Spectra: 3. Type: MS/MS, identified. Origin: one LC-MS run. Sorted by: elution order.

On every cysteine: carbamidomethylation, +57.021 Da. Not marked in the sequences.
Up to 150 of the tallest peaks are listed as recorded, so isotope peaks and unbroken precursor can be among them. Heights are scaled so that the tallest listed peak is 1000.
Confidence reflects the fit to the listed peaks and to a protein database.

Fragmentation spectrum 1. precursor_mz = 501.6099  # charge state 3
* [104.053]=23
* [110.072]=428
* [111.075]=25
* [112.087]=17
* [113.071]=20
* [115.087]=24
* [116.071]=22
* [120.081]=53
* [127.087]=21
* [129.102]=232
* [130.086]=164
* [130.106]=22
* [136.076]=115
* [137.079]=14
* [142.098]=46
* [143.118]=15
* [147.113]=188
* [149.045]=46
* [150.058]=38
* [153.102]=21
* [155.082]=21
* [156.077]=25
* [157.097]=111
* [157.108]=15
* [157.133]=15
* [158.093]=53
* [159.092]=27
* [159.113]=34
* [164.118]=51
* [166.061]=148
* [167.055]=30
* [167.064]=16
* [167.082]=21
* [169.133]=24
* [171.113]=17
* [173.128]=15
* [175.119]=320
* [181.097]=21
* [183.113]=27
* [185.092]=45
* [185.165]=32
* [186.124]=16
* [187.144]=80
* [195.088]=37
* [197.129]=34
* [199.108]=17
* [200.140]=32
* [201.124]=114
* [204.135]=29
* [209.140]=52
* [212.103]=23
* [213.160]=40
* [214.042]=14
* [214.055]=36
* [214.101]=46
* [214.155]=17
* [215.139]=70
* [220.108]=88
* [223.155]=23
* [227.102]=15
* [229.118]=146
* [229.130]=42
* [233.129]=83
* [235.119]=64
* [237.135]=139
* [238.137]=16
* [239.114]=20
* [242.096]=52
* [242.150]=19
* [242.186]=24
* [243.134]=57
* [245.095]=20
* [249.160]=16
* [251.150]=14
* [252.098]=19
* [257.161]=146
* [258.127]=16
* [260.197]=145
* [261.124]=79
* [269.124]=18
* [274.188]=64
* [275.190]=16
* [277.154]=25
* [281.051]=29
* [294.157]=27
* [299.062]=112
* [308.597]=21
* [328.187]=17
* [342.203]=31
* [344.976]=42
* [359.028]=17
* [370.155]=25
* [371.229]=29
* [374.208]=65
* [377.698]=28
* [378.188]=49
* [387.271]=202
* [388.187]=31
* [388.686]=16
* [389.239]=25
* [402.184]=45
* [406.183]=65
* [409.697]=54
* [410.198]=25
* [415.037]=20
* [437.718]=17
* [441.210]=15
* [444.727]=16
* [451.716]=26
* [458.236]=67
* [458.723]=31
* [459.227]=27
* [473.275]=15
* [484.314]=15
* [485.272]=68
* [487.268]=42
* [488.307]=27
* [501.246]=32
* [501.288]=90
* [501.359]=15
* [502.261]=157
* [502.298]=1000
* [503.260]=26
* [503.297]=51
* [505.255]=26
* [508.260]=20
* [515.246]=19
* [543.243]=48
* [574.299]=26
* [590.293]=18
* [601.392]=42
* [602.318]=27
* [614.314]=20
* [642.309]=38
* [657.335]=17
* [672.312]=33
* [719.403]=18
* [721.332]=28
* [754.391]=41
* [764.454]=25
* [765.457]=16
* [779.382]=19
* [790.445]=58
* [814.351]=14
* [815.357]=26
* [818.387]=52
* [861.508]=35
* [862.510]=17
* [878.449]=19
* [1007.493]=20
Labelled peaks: 147.113 -> y1 +K; 260.197 -> y2 +L; 389.239 -> y3 +E; 488.307 -> y4 +V; 601.392 -> y5 +L; 764.454 -> y6 +Y; 861.508 -> y7 +P; 237.135 -> b2 +VH; 294.157 -> b3 +G; 505.255 -> b5 +PN; 642.309 -> b6 +H; 451.716 -> b8^2 +PY; 508.260 -> b9^2 +L; 129.102 -> y1-H2O; 130.086 -> y1-NH3; 242.186 -> y2-H2O; 371.229 -> y3-H2O; 209.140 -> a2; 614.314 -> a6; 269.124 -> internal GPN; 342.203 -> internal LVE; 374.208 -> internal PYL; 406.183 -> internal HGPN; 473.275 -> internal PYLV; 602.318 -> internal PYLVE; 110.072 -> immonium H; 136.076 -> immonium Y; 111.075 -> immonium H isotope; 130.106 -> y1-H2O isotope; 137.079 -> immonium Y isotope; 238.137 -> b2 isotope; 765.457 -> y6 isotope; 862.510 -> y7 isotope
Sequences that fit: {"VHGPNHPYLVELK": "99%"}
Modifications: none | Elemental formula: C70H107N19O18 | Precursor error: +2.5 ppm | Matched intensity: 27% | Bonds covered: 10 of 12 | Neutral mass: 1501.808 Da

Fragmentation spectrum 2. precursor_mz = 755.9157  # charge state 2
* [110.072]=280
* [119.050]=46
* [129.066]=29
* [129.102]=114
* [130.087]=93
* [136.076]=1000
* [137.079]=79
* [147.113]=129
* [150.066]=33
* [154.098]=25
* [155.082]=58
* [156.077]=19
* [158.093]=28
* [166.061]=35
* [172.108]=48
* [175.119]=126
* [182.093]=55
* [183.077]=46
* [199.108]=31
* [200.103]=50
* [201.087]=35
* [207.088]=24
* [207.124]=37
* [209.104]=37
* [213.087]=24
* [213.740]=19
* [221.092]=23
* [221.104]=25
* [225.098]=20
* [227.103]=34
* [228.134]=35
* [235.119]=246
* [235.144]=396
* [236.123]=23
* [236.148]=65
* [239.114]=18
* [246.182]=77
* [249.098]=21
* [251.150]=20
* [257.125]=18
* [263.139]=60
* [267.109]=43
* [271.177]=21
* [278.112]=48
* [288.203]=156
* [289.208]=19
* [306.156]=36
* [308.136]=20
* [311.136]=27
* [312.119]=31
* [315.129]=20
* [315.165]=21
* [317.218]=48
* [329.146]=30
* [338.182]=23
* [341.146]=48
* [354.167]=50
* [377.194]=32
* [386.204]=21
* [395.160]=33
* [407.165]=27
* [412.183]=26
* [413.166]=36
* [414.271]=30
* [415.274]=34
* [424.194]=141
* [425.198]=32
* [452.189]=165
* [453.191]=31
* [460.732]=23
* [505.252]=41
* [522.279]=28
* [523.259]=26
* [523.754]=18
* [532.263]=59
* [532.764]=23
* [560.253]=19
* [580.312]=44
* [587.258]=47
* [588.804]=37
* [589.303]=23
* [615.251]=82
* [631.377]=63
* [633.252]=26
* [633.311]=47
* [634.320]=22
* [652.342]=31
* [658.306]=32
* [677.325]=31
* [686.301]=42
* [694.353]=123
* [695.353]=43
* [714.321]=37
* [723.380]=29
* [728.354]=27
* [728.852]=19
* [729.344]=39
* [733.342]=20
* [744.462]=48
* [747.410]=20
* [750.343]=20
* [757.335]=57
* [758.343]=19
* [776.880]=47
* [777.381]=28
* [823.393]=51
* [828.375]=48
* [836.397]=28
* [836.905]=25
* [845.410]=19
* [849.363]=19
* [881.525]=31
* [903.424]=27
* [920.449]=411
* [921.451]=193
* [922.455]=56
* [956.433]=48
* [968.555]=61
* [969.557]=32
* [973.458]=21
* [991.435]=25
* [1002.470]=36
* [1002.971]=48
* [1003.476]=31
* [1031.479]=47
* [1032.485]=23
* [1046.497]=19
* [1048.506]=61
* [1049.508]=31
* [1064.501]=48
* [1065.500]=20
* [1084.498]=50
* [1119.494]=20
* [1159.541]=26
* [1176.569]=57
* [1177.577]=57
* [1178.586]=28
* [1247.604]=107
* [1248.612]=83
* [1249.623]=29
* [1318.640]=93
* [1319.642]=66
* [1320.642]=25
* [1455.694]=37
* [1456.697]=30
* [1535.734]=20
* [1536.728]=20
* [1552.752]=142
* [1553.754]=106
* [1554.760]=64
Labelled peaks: 147.113 -> y1 +K; 246.182 -> y2 +V; 317.218 -> y3 +A; 631.377 -> y6 +SNL; 744.462 -> y7 +L; 881.525 -> y8 +H; 968.555 -> y9 +S; 200.103 -> b2 +QA; 329.146 -> b3 +E; 129.102 -> y1-H2O; 130.087 -> y1-NH3; 182.093 -> b2-H2O; 183.077 -> b2-NH3; 311.136 -> b3-H2O; 312.119 -> b3-NH3; 412.183 -> b4-H2O; 413.166 -> b4-NH3; 750.343 -> b7-NH3; 1064.501 -> b10-NH3; 532.263 -> b10-H2O^2; 1177.577 -> b11-NH3; 588.804 -> b11-H2O^2; 172.108 -> a2; 747.410 -> precursor-NH3^2; 110.072 -> immonium H; 532.764 -> b10-H2O^2 isotope; 589.303 -> b11-H2O^2 isotope; 969.557 -> y9 isotope; 1065.500 -> b10-NH3 isotope; 1178.586 -> b11-NH3 isotope
Sequences that fit: {"QAETLSHLSNLAVK": "99%"}
Modifications: none | Elemental formula: C65H111N19O22 | Precursor error: +1.2 ppm | Matched intensity: 19% | Bonds covered: 9 of 13 | Neutral mass: 1509.817 Da

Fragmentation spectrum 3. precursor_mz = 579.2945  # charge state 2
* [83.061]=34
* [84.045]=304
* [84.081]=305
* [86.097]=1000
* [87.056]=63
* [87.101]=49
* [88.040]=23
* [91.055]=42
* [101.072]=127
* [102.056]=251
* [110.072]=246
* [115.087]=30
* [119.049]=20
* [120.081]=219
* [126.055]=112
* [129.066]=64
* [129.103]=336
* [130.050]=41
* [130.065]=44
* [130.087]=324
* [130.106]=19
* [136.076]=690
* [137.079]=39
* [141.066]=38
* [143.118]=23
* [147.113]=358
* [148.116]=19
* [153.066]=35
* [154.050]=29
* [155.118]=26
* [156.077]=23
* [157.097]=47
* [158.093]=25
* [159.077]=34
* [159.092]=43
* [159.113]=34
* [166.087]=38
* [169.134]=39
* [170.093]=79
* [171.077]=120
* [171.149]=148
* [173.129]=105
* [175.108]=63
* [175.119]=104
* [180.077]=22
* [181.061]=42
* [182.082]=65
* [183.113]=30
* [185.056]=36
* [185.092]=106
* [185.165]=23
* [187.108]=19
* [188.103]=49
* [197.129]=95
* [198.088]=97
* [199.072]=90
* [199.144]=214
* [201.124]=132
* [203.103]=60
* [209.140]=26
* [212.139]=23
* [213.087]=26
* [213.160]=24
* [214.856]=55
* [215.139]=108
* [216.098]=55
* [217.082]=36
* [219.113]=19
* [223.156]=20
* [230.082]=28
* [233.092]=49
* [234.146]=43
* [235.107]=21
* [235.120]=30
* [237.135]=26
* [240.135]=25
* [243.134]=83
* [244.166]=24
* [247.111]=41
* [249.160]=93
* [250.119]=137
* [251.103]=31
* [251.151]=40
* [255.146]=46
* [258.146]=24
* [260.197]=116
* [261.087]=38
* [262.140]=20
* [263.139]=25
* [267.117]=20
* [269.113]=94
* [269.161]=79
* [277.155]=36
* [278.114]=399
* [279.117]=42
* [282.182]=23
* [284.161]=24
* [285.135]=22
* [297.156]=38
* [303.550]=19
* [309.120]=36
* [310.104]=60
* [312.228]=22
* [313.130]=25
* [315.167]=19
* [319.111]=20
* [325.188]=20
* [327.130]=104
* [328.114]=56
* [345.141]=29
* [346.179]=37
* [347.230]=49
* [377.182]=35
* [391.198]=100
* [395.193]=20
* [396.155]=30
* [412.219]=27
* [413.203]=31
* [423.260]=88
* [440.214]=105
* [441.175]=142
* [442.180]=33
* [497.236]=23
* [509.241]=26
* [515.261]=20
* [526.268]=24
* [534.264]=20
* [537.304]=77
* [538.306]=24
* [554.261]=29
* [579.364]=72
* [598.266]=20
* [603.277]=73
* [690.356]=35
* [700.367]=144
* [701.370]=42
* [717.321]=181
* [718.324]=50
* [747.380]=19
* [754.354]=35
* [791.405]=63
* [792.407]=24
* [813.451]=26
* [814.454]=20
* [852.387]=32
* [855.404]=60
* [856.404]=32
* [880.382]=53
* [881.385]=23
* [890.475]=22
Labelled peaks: 147.113 -> y1 +K; 260.197 -> y2 +I; 423.260 -> y3 +Y; 537.304 -> y4 +N; 700.367 -> y5 +Y; 813.451 -> y6 +I; 216.098 -> b2 +QS; 345.141 -> b3 +E; 129.103 -> y1-H2O; 130.087 -> y1-NH3; 198.088 -> b2-H2O; 199.072 -> b2-NH3; 327.130 -> b3-H2O; 328.114 -> b3-NH3; 440.214 -> b4-H2O; 603.277 -> b5-H2O; 717.321 -> b6-H2O; 880.382 -> b7-H2O; 101.072 -> a1; 188.103 -> a2; 391.198 -> internal IYN; 441.175 -> internal YNY; 554.261 -> internal IYNY; 84.045 -> immonium E-H2O; 84.081 -> immonium K-NH3; 86.097 -> immonium L/I; 87.056 -> immonium N; 102.056 -> immonium E; 136.076 -> immonium Y; 87.101 -> immonium L/I isotope; 137.079 -> immonium Y isotope; 148.116 -> y1 isotope; 442.180 -> internal YNY isotope; 538.306 -> y4 isotope; 701.370 -> y5 isotope; 718.324 -> b6-H2O isotope; 814.454 -> y6 isotope; 881.385 -> b7-H2O isotope
Sequences that fit: {"QSEIYNYIK": "99%"}
Modifications: none | Elemental formula: C53H80N12O17 | Precursor error: -1.7 ppm | Matched intensity: 50% | Bonds covered: 7 of 8 | Neutral mass: 1156.574 Da

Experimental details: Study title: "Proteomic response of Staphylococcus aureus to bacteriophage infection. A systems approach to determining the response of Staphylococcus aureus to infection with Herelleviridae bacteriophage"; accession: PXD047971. The sample under study is from Staphylococcus aureus. Peptides were produced with trypsin as the protease. Acquisition instrument: Q Exactive HF.